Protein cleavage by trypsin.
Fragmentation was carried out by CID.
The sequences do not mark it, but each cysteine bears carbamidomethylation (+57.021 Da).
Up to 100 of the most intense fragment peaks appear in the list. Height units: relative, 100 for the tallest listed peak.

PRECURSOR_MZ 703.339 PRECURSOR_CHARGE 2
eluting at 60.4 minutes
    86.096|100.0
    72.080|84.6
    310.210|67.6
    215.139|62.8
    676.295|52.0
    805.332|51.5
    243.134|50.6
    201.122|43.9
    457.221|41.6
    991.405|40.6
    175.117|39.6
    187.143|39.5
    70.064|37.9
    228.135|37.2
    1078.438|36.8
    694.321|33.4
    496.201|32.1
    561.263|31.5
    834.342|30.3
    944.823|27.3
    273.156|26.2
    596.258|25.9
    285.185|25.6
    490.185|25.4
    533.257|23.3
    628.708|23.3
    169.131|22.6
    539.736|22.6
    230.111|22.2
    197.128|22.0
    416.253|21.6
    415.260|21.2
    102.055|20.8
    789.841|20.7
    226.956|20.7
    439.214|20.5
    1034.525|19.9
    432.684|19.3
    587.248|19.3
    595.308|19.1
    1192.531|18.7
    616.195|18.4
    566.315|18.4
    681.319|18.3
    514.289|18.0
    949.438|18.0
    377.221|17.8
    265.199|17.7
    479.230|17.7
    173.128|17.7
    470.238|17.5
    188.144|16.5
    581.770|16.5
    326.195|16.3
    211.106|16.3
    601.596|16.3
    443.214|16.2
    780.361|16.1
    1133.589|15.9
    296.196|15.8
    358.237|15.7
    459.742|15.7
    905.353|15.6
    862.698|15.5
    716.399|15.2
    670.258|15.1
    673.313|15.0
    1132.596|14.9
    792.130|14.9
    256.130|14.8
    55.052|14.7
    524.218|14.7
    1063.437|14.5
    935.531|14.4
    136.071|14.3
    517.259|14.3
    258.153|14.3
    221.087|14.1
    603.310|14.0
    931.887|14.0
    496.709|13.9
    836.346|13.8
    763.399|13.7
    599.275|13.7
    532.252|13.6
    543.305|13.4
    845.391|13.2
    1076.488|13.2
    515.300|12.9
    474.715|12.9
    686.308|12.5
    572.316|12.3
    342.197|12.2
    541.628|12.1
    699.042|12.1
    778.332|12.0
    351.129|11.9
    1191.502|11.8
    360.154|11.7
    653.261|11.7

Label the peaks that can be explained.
{"175.117": "y1", "561.263": "y5", "676.295": "y6", "805.332": "y7", "991.405": "y8", "496.201": "y8(2+)", "1078.438": "y9", "539.736": "y9(2+)", "596.258": "y10(2+)", "215.139": "b2", "415.260": "b4", "845.391": "b7", "360.154": "y3-NH3", "197.128": "b2-H2O", "310.210": "b3-H2O", "187.143": "a2", "694.321": "precursor-H2O(2+)", "70.064": "P immonium", "86.096": "L/I immonium", "102.055": "E immonium"}

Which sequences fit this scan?
ITISWEDPSSDR (0.99)

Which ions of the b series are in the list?
b2, b4 and b7.

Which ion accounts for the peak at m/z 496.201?
The peak at m/z 496.201 belongs to y8(2+), i.e. the last 8 residues (WEDPSSDR), charge 2+.

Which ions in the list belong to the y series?
y1, y5, y6, y7, y8, y9 and y10.

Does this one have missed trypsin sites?
None were missed.